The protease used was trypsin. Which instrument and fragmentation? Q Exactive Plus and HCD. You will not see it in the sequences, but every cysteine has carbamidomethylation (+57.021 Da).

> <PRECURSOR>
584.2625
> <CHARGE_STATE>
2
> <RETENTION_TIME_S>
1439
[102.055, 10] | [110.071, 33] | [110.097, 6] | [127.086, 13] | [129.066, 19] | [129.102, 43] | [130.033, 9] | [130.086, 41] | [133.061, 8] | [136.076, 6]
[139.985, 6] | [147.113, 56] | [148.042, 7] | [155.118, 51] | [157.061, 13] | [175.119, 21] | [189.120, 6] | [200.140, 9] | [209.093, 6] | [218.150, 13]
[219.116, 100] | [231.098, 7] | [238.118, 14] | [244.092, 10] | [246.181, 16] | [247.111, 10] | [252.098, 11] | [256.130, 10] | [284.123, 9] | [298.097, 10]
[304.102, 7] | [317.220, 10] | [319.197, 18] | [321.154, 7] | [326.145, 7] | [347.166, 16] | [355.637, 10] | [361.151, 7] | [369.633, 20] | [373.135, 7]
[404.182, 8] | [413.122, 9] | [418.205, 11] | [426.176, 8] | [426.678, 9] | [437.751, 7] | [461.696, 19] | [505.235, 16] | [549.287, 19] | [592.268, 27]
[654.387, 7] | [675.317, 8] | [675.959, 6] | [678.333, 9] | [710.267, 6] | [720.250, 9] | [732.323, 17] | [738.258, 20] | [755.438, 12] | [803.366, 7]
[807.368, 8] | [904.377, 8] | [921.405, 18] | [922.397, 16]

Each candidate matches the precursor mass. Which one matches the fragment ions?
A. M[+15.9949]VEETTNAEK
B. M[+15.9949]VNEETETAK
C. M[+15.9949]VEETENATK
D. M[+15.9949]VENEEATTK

Chosen: B (M[+15.9949]VNEETETAK). Match counts for b and y ions: 3 for A, 8 for B, 4 for C and 5 for D.

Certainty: near certain
Annotation:
219.116  a2+
147.113  y1+
129.102  y1-H2O+
130.086  y1-NH3+
549.287  y5+
319.197  y3+
218.150  y2+
102.055  Imm-E
247.111  b2+
678.333  y6+
200.140  y2-H2O+
807.368  y7+
361.151  b3+
373.135  int. NEE